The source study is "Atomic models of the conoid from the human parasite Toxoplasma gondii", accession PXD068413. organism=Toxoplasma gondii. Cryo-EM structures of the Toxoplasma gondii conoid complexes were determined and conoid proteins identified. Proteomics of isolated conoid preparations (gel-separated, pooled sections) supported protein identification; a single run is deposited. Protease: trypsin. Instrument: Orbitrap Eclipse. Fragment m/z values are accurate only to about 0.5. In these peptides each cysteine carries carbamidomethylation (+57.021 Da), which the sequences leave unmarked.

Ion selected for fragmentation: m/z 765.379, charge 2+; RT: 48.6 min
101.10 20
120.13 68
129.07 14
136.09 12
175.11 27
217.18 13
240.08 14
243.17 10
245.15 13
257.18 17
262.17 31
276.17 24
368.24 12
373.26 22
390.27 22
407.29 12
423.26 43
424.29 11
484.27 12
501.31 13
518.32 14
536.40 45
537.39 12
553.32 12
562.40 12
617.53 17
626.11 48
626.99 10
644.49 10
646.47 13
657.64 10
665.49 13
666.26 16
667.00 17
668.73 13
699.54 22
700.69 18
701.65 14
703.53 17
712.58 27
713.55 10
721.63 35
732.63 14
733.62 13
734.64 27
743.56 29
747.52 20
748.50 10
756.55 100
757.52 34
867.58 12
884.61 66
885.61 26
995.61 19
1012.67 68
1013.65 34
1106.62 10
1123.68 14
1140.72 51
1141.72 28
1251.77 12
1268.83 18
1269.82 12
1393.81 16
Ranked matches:
1. FNQQQQGYLFTR, high, 99%
Molecular formula: C69H100N20O20 | Calculated mass: 1528.7423 Da | Backbone bonds with an ion: 9 of 11 | Source protein: Uncharacterized protein (TGME49_260990, A0A125YX61) | Taxon: Toxoplasma gondii | Precursor neutral mass: 1528.743 Da | Order taken from the database: F1-N2, Q6-G7
Peaks accounted for: {"136.09": "immonium Y", "175.11": "y1", "245.15": "b2-NH3", "262.17": "b2", "276.17": "y2", "373.26": "b3-NH3", "390.27": "b3", "423.26": "y3", "424.29": "y3 iso1", "501.31": "b4-NH3", "518.32": "b4", "536.40": "y4", "537.39": "y4 iso1", "626.11": "y10-H2O++", "646.47": "b5", "699.54": "y5", "867.58": "y7-NH3", "884.61": "y7", "885.61": "y7 iso1", "995.61": "y8-NH3", "1012.67": "y8", "1013.65": "y8 iso1", "1123.68": "y9-NH3", "1140.72": "y9", "1141.72": "y9 iso1", "1251.77": "y10-NH3", "1268.83": "y10", "1269.82": "y10 iso1"}